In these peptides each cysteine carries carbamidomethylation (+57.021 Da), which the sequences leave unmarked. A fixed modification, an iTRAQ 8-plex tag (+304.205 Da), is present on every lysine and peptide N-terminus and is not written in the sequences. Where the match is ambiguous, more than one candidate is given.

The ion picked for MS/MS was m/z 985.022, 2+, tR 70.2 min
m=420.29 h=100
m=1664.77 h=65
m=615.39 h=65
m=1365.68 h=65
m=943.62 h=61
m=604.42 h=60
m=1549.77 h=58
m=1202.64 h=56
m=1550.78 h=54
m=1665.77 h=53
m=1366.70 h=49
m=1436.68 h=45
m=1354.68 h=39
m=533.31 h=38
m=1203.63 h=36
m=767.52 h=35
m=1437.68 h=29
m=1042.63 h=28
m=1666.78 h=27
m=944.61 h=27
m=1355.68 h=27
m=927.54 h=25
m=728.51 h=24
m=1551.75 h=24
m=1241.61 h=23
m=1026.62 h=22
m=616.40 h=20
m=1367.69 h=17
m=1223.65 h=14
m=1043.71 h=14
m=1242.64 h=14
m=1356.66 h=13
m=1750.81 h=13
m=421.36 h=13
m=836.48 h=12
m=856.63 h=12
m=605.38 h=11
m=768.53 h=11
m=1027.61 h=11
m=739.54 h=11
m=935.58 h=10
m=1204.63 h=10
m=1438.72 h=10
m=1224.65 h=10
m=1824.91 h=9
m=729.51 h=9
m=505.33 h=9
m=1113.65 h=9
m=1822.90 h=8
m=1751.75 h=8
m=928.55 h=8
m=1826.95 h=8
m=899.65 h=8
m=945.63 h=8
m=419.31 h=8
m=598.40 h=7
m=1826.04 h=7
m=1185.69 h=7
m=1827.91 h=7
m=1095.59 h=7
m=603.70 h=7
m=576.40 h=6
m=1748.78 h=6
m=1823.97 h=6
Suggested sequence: DLAYCVSQLPLTER
Reliability: 99%
Mods: only the fixed ones; Backbone bonds with an ion: 9 of 13; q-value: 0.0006; Source protein: Condensin complex subunit 1 (Ncapd2, A6ILS7); Position in protein: 1214-1227; Precursor neutral mass: 1968.029 Da; Residues whose order the peaks leave open: P10-R14
Annotation:
m=420.29 h=100 b1
m=1664.77 h=65 none
m=615.39 h=65 y5
m=1365.68 h=65 y11
m=943.62 h=61 y8
m=604.42 h=60 b3
m=1549.77 h=58 y13
m=1202.64 h=56 y10
m=1550.78 h=54 y13 M+1
m=1665.77 h=53 none
m=1366.70 h=49 y11 M+1
m=1436.68 h=45 y12
m=1354.68 h=39 b9
m=533.31 h=38 b2
m=1203.63 h=36 y10 M+1
m=767.52 h=35 b4
m=1437.68 h=29 y12 M+1
m=1042.63 h=28 y9
m=1666.78 h=27 none
m=944.61 h=27 y8 M+1
m=1355.68 h=27 b9 M+1
m=927.54 h=25 b5
m=728.51 h=24 y6
m=1551.75 h=24 none
m=1241.61 h=23 b8
m=1026.62 h=22 b6
m=616.40 h=20 y5 M+1
m=1367.69 h=17 none
m=1223.65 h=14 b8-H2O
m=1043.71 h=14 y9 M+1
m=1242.64 h=14 b8 M+1
m=1356.66 h=13 none
m=1750.81 h=13 none
m=421.36 h=13 b1 M+1
m=836.48 h=12 none
m=856.63 h=12 y7
m=605.38 h=11 b3 M+1
m=768.53 h=11 b4 M+1
m=1027.61 h=11 b6 M+1
m=739.54 h=11 a4
m=935.58 h=10 none
m=1204.63 h=10 none
m=1438.72 h=10 none
m=1224.65 h=10 none
m=1824.91 h=9 none
m=729.51 h=9 y6 M+1
m=505.33 h=9 a2
m=1113.65 h=9 b7
m=1822.90 h=8 none
m=1751.75 h=8 none
m=928.55 h=8 b5 M+1
m=1826.95 h=8 none
m=899.65 h=8 none
m=945.63 h=8 none
m=419.31 h=8 none
m=598.40 h=7 y5-NH3
m=1826.04 h=7 none
m=1185.69 h=7 y10-NH3
m=1827.91 h=7 none
m=1095.59 h=7 b7-H2O
m=603.70 h=7 none
m=576.40 h=6 a3
m=1748.78 h=6 none
m=1823.97 h=6 none

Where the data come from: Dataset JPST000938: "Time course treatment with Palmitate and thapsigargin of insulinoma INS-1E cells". In terms of species, the sample is from Rattus rattus. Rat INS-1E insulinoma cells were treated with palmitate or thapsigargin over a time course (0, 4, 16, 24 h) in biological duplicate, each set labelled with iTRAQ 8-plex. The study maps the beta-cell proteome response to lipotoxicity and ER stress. Sample details: material: INS-1E insulinoma cells; strain: INS-1E. Peptides were produced with trypsin as the protease. Instrument: LTQ Orbitrap Velos; fragmentation: CID. Fragment m/z values are accurate only to about 0.5.